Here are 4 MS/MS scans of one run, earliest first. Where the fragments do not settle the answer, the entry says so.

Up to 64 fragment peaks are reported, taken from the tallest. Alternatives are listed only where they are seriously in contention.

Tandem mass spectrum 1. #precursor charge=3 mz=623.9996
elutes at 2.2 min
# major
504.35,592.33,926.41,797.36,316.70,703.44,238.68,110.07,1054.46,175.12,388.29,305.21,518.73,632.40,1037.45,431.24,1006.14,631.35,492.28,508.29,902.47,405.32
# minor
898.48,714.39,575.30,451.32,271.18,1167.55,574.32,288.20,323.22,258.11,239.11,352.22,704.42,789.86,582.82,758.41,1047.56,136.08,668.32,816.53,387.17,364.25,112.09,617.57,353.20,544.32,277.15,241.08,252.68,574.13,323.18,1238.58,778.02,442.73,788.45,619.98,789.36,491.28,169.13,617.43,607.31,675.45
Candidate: K[TMTpro]AQALQEEC[Carbamidomethyl]GYLR
Conf.: good, 90%
Next best: [TMTpro]-KAQALQEEC[Carbamidomethyl]GYLR (speculative, 5%)
These differ only in where the modification sits.
Ions assigned, assuming the first:
112.09,immonium R-17
136.08,immonium Y
175.12,y1
252.68,b2^2
258.11,QE internal
271.18,y2-17
277.15,YL internal
288.20,y2
305.21,cleaved tag
316.70,b3^2
352.22,b4^2
405.32,a1
504.35,b2
508.29,y4
518.73,y8-18^2
632.40,b3
668.32,y5
675.45,a4
703.44,b4
797.36,y6
816.53,b5
926.41,y7
1037.45,y8-17
1054.46,y8
1167.55,y9
1238.58,y10

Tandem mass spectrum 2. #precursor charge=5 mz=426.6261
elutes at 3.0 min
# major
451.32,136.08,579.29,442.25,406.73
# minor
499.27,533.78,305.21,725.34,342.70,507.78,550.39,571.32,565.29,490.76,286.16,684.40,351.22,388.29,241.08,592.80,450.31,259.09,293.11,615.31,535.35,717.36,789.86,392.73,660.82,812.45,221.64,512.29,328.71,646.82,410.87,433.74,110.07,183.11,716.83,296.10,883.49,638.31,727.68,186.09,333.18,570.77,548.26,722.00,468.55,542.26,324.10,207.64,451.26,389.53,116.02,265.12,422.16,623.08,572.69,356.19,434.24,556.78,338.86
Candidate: [TMTpro]-HELQANC[Carbamidomethyl]YEEVK[TMTpro] at M+1
Conf.: firm, 99%
Next best: none
Ions assigned:
110.07,immonium H
136.08,immonium Y
186.09,AN internal
221.64,b1^2
241.08,EE-18 internal
259.09,EE internal
265.12,YE-28 internal
286.16,b2^2
293.11,YE internal
296.10,C[Carbamidomethyl]Y-28 internal
305.21,cleaved tag
324.10,C[Carbamidomethyl]Y internal
342.70,b3^2
406.73,b4^2
422.16,YEE internal
433.74,b5-17^2
442.25,b5^2
451.32,y1
490.76,b6-17^2
499.27,b6^2
550.39,y2
570.77,b7-17^2
571.32,b2
579.29,b7^2
660.82,b8^2
684.40,b3
716.83,b9-17^2
725.34,b9^2
789.86,b10^2
812.45,b4
883.49,b5

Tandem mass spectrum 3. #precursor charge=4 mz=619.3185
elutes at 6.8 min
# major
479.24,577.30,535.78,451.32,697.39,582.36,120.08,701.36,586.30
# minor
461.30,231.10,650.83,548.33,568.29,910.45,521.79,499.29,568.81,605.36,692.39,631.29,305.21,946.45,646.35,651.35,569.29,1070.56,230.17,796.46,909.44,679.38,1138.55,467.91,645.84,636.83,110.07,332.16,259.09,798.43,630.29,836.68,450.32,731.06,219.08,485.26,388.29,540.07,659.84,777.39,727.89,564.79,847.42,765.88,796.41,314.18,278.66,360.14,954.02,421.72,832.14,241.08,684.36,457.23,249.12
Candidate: [TMTpro]-GHGATNDLTFTEEVDMK[TMTpro] at M+1
Conf.: firm, 99%
Next best: none
Ions assigned:
110.07,immonium H
120.08,immonium F
241.08,EE-18 internal
249.12,TF internal
259.09,EE internal
278.66,b3^2
305.21,cleaved tag
314.18,b4^2
360.14,TEE internal
421.72,b6^2
451.32,y1
479.24,b7^2
499.29,b2
535.78,b8^2
569.29,y7-18^2
577.30,b9-18^2
582.36,y2
586.30,b9^2
650.83,b10-18^2
659.84,b10^2
679.38,y3-18
697.39,y3
701.36,b11-18^2
765.88,b12-18^2
796.46,y4
946.45,b15^2
1070.56,b8
1138.55,y7-17

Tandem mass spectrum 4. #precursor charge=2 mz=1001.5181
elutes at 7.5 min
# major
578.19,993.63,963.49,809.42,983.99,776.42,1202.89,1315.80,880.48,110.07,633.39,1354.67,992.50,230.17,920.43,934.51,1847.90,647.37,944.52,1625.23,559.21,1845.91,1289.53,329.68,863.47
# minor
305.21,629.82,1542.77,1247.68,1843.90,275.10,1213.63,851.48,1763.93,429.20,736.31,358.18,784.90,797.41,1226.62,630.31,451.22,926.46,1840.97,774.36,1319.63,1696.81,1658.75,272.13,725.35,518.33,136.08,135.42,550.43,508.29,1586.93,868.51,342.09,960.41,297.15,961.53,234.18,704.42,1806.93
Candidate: [TMTpro]-VNEEWLEGEC[Carbamidomethyl]K[TMTpro] at M+1
Conf.: tentative, 50%
Next best: none
Ions assigned:
305.21,cleaved tag
518.33,b2
647.37,b3
776.42,b4
797.41,y4
926.46,y5
992.50,parent-17^2
1354.67,y8

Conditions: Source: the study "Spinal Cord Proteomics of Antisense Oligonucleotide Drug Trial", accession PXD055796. Origin (species): Homo sapiens. Sample conditions: run type: fraction series; material: spinal cord tissue; extract: high-pH reversed-phase peptide fraction; fraction: 54. Digestion was done with trypsin. Setup: Orbitrap Astral, HCD.